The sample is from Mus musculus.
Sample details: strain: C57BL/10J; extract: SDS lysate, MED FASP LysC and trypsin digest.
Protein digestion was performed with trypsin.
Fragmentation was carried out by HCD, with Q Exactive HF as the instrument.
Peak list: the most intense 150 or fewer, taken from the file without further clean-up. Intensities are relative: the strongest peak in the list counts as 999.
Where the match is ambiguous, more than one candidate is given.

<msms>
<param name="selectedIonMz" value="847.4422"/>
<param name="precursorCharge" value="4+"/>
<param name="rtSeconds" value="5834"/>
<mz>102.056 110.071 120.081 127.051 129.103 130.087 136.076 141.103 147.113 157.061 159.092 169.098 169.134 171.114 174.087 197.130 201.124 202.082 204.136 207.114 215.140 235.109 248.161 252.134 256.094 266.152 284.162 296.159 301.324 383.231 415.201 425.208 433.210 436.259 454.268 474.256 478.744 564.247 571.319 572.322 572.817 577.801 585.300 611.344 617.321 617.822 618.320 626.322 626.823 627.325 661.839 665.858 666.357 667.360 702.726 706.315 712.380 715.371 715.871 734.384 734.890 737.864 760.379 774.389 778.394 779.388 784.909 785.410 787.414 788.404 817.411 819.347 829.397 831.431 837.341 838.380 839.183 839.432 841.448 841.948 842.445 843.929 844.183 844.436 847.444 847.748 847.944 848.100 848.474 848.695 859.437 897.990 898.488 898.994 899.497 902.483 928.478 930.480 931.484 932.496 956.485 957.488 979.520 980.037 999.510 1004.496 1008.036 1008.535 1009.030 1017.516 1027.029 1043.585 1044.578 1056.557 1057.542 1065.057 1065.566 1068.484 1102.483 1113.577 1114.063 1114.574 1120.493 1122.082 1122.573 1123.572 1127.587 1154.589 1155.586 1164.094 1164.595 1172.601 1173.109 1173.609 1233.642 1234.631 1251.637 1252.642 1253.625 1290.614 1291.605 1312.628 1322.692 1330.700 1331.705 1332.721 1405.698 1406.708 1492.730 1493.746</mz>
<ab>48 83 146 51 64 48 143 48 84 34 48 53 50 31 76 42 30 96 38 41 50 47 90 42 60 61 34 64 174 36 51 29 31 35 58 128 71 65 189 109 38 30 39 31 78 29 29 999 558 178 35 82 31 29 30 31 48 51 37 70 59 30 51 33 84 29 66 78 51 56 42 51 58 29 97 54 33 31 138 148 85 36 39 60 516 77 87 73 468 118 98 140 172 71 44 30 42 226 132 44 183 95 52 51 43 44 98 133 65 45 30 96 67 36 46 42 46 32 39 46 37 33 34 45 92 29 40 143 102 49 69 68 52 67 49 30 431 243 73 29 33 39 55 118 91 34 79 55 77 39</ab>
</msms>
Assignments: y1 at 147.11, y2 at 204.14, y10 at 1233.64, y10²⁺ at 617.32, y11 at 1330.70, y11²⁺ at 665.86, y12²⁺ at 734.38, y13²⁺ at 784.91, y14²⁺ at 841.45, y15²⁺ at 897.99, y16²⁺ at 979.52, y17²⁺ at 1008.04, y18²⁺ at 1065.06, y19²⁺ at 1122.08, y20²⁺ at 1172.60, b2 at 171.11, b7 at 712.38, b8 at 859.44, b9 at 930.48, b10 at 1043.59, b11²⁺ at 572.82, b14²⁺ at 715.37, y1-H2O at 129.10, y1-NH3 at 130.09, y7-H2O at 817.41, y17-NH3²⁺ at 999.51, y18-NH3²⁺ at 1056.56, y19-NH3²⁺ at 1113.58, y20-NH3²⁺ at 1164.09, b16-H2O²⁺ at 844.44, precursor⁴⁺ at 847.44, Imm-E at 102.06, Imm-H at 110.07, Imm-F at 120.08, Imm-Y at 136.08, y10²⁺+i at 617.82, y10²⁺+2i at 618.32, y11²⁺+i at 666.36, b14²⁺+i at 715.87, y12²⁺+i at 734.89, y13²⁺+i at 785.41, y14²⁺+i at 841.95, y14²⁺+2i at 842.45, y15²⁺+i at 898.49, y15²⁺+2i at 898.99, y15²⁺+3i at 899.50, b9+i at 931.48, b9+2i at 932.50, y17²⁺+i at 1008.54, y17²⁺+2i at 1009.03, y18²⁺+i at 1065.57, y20-NH3²⁺+i at 1164.60, y20²⁺+i at 1173.11, y20²⁺+2i at 1173.61, y11+i at 1331.71
Proposed peptides:
- LGIHGYAFAITNNGYILTHPELRPLYEEGK	99%
Molecular formula: C157H236N40O44 | Theoretical neutral mass: 3385.7459 Da | Matched intensity: 36% | Bonds covered: 17 of 29 | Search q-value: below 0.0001 | Measured neutral mass: 3385.740 Da | Order taken from the database: L1-G2, I3-A7, E21-E28